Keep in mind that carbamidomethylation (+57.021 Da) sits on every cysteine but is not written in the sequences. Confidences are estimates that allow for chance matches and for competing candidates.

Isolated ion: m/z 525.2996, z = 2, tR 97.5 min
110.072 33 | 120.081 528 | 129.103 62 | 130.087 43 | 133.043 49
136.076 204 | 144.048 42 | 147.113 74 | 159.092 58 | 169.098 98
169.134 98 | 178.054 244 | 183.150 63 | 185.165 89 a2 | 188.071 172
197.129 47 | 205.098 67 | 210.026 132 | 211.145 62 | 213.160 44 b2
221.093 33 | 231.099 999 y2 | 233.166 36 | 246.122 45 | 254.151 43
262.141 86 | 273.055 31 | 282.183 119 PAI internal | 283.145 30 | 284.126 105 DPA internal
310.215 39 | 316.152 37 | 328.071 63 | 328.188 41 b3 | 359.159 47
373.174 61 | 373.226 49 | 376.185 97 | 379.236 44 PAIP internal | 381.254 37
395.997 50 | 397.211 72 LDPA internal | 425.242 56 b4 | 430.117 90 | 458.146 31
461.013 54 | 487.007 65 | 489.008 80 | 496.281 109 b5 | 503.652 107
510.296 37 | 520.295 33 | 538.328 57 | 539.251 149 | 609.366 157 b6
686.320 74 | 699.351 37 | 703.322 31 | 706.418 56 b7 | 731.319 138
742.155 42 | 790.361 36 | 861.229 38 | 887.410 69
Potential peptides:
* VLDPAIPIPD (near certain)
Chemical formula: C49H80N10O15 | Precursor error: +4.0 ppm | Share of listed intensity explained: 32% | Backbone bonds with an ion: 7 of 9 | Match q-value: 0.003 | Taxon: Homo sapiens | Neutral mass: 1048.585 Da

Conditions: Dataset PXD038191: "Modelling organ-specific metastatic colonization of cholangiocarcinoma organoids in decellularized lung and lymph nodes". The sample was obtained from Homo sapiens. Digestion: trypsin. Fragmentation: HCD; instrument: Orbitrap Fusion Lumos.